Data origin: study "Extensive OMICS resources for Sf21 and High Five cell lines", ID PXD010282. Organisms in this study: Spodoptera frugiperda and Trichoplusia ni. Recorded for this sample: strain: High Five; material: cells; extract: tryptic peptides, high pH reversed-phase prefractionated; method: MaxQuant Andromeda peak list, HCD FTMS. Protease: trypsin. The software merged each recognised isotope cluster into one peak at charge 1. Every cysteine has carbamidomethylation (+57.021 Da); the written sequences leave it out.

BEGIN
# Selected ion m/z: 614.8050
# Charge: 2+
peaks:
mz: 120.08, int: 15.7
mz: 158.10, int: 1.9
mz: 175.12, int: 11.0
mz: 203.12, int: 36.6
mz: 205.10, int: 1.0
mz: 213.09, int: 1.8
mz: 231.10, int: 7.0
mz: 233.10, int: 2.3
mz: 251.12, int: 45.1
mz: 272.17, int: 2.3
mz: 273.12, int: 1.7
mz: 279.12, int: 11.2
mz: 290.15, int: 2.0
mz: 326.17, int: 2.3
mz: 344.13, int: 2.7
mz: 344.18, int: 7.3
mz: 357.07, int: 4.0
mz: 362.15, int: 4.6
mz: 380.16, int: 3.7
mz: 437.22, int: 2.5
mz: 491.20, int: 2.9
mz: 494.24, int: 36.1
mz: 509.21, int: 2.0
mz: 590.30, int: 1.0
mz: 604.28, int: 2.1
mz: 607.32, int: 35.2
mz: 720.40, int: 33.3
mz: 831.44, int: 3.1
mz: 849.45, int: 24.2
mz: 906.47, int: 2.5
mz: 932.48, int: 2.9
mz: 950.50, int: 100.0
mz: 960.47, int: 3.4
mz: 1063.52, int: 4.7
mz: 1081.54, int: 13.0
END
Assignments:
mz,ion
175.12,y1
290.15,y2
437.22,y3
494.24,y4
607.32,y5
720.40,y6
849.45,y7
950.50,y8
1081.54,y9
279.12,b2
380.16,b3
509.21,b4
273.12,y2-NH3
590.30,y5-NH3
831.44,y7-H2O
932.48,y8-H2O
1063.52,y9-H2O
491.20,b4-H2O
604.28,b5-H2O
251.12,a2
205.10,int MT-CO
213.09,int TE-H2O
231.10,int TE
233.10,int MT
326.17,int TEL-H2O
344.18,int TEL
120.08,imm. F
Likeliest peptide: FMTELLGFDR
How sure: 0.99
Also possible: none close
Chemical formula: C56H85N13O16S
Measured neutral mass: 1227.595 Da
Order not fixed by the main ion series: none